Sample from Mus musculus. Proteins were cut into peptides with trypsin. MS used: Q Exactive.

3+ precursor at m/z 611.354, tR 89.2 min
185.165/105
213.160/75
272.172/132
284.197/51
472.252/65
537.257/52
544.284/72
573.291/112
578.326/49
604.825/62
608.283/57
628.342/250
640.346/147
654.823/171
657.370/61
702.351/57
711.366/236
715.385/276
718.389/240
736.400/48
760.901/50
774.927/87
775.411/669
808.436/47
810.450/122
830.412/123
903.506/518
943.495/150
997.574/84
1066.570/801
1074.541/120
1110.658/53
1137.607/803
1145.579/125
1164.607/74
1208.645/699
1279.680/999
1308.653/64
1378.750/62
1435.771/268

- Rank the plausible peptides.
  IVALGVAAAYKFGVAEPR
Confidence in the match: near certain

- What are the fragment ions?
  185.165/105 [a2]
213.160/75 [b2]
272.172/132 [y2]
284.197/51 [b3]
472.252/65 [y4]
537.257/52 [unassigned]
544.284/72 [unassigned]
573.291/112 [unassigned]
578.326/49 [unassigned]
604.825/62 [y11^2]
608.283/57 [unassigned]
628.342/250 [y6]
640.346/147 [y12^2]
654.823/171 [unassigned]
657.370/61 [unassigned]
702.351/57 [unassigned]
711.366/236 [unassigned]
715.385/276 [unassigned]
718.389/240 [y14^2]
736.400/48 [unassigned]
760.901/50 [unassigned]
774.927/87 [y15^2]
775.411/669 [y7]
808.436/47 [unassigned]
810.450/122 [y16^2]
830.412/123 [unassigned]
903.506/518 [y8]
943.495/150 [unassigned]
997.574/84 [unassigned]
1066.570/801 [y9]
1074.541/120 [unassigned]
1110.658/53 [unassigned]
1137.607/803 [y10]
1145.579/125 [unassigned]
1164.607/74 [unassigned]
1208.645/699 [y11]
1279.680/999 [y12]
1308.653/64 [unassigned]
1378.750/62 [y13]
1435.771/268 [y14]

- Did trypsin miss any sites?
  1; cleavage was missed after K11.

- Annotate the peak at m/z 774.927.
  The identity of the m/z 774.927 peak is y15^2: the last 15 residues (LGVAAAYKFGVAEPR), charge 2+.